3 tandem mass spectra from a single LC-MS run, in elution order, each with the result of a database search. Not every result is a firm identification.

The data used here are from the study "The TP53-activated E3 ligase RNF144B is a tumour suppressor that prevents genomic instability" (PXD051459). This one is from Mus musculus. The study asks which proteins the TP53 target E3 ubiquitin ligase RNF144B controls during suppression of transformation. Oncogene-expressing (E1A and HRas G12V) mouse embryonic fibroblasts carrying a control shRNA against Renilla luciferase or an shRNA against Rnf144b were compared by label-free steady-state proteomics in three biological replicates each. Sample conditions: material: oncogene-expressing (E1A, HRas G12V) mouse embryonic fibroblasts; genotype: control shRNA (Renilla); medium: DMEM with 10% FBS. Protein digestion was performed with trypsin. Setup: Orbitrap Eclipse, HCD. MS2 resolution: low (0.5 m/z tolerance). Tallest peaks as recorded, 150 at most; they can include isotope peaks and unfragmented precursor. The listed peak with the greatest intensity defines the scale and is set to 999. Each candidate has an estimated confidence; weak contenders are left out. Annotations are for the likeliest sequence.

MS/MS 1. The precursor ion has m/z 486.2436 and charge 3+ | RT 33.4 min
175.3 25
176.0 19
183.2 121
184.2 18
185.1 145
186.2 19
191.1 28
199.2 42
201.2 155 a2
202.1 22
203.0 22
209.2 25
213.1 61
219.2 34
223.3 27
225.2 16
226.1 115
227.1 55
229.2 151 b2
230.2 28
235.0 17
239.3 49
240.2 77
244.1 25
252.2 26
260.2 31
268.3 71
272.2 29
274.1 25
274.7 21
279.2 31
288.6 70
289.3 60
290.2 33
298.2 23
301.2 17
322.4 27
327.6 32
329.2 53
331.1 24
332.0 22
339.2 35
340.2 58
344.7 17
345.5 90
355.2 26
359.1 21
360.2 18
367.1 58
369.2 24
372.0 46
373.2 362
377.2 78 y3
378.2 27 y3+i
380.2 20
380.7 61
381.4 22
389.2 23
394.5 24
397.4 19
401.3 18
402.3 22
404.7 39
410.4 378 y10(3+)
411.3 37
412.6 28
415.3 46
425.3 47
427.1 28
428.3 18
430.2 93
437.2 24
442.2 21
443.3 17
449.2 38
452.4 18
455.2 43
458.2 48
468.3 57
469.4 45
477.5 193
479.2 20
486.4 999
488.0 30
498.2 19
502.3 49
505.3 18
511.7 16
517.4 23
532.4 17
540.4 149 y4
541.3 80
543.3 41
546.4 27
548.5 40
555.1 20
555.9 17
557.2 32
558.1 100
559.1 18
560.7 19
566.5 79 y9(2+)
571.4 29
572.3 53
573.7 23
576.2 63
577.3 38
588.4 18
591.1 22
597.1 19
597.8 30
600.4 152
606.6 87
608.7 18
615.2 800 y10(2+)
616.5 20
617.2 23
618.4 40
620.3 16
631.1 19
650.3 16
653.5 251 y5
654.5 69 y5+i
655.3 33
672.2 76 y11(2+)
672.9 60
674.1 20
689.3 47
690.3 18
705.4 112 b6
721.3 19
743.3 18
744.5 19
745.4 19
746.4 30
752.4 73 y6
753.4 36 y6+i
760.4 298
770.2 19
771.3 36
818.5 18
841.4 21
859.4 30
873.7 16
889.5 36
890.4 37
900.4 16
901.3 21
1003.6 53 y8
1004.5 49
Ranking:
#1 LDPQNHVLYSN[Deamidated]R: probable, 95%
Precursor error: -1.1 ppm; Intensity explained: 28%

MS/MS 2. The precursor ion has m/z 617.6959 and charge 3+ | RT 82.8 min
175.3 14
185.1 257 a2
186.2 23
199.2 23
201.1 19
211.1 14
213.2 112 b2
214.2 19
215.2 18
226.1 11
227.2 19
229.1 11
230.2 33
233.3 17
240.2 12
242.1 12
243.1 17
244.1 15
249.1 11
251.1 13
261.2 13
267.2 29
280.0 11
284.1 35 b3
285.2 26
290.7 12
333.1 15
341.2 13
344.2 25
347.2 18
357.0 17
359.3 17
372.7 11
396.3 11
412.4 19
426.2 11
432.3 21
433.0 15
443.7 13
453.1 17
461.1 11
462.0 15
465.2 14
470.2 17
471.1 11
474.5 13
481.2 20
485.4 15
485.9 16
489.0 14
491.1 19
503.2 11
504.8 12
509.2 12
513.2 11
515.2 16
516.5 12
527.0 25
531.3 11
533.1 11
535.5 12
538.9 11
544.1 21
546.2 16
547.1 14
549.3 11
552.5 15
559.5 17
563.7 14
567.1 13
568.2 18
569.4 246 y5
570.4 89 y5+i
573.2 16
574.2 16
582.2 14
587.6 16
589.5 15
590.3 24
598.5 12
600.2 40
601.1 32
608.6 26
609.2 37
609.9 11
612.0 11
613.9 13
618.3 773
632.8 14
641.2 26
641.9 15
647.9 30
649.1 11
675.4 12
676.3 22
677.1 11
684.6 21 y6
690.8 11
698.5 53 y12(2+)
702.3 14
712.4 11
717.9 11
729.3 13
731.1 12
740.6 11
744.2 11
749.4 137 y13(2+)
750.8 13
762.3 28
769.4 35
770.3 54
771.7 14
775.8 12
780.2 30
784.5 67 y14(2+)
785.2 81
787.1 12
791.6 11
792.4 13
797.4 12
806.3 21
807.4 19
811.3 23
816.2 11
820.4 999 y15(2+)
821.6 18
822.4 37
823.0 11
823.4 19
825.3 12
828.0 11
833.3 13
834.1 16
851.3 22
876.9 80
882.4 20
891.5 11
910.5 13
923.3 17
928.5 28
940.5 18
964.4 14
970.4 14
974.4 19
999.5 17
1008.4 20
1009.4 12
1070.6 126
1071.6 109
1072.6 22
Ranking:
#1 VIAATN[Deamidated]RVDILDPALLR: likely, 80%
#2 none of these: unlikely, 20%

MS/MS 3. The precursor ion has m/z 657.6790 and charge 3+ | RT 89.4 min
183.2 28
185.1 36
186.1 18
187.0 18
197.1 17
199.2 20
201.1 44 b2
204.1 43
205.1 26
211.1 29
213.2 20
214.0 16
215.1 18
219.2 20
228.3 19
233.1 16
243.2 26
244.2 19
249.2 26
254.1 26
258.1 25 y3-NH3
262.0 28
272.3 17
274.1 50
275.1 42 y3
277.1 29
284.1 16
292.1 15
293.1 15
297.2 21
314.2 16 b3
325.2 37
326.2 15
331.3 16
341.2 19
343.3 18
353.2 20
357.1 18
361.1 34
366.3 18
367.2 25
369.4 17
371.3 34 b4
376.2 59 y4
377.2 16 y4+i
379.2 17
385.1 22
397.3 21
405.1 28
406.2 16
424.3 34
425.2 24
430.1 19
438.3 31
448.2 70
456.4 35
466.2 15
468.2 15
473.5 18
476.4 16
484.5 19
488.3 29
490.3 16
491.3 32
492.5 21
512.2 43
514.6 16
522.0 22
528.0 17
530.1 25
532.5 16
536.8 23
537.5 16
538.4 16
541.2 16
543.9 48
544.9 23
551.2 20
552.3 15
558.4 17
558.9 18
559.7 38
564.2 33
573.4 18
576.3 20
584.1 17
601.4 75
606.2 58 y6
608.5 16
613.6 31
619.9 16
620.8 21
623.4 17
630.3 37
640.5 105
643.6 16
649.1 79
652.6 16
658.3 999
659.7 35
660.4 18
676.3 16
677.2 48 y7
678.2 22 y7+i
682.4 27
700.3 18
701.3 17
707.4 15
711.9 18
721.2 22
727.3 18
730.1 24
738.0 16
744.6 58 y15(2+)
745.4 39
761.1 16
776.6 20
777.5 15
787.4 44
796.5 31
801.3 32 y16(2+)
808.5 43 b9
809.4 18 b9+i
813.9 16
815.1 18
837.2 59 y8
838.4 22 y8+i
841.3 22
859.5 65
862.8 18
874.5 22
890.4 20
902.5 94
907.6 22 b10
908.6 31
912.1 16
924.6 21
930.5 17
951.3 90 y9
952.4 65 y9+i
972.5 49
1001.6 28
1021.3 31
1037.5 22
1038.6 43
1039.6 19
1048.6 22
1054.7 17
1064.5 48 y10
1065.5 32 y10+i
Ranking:
#1 ISLGLPVGAVINC[Carbamidomethyl]ADN[Deamidated]TGAK: confident, 98%
Precursor error: +0.5 ppm; Intensity explained: 17%